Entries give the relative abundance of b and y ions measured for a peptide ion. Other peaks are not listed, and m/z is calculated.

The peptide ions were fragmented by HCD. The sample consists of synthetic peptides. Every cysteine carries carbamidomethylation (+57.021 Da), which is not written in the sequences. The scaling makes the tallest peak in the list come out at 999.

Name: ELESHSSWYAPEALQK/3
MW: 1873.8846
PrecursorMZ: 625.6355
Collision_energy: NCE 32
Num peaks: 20
147.113 130 y1
243.134 90 b2
275.171 80 y2
343.198 470 y6^2
378.716 60 y7^2
388.255 70 y3
459.293 160 y4
560.241 40 b9^2
588.335 100 y5
596.267 30 b5
683.299 30 b6
685.388 999 y6
756.425 280 y7
770.332 60 b7
816.886 20 y14^2
919.488 120 y8
956.411 140 b8
1119.474 40 b9
1190.511 40 b10
1279.632 20 y11

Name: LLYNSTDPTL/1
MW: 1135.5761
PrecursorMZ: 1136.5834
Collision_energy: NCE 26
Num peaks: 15
227.175 90 b2
330.202 360 y3
390.239 80 b3
445.229 130 y4
504.282 130 b4
546.277 60 y5
591.314 140 b5
633.309 70 y6
692.361 50 b6
747.352 140 y7
807.388 999 b7
904.441 30 b8
910.415 140 y8
1005.489 130 b9
1023.499 30 y9

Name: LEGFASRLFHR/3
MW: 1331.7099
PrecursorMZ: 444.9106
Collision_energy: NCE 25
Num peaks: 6
175.119 30 y1
243.134 100 b2
443.754 40 y7^2
517.288 30 y8^2
545.799 999 y9^2
610.320 450 y10^2

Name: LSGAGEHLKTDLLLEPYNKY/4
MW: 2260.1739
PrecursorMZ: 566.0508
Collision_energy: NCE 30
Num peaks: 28
182.081 80 y1
201.123 310 b2
258.145 30 b3
310.176 130 y2
329.182 40 b4
342.671 999 y5^2
407.193 50 y6^2
408.219 20 b12^3
424.219 190 y3
445.914 30 b13^3
497.769 30 b10^2
555.283 130 b11^2
587.282 100 y4
611.825 300 b12^2
613.328 10 b17^3
652.305 40 b7
668.367 320 b13^2
684.335 669 y5
716.704 20 y19^3
724.909 70 b14^2
765.389 30 b8
789.430 20 b15^2
813.378 70 y6
893.484 20 b9
926.462 50 y7
1109.559 40 b11
1222.643 40 b12
1335.727 10 b13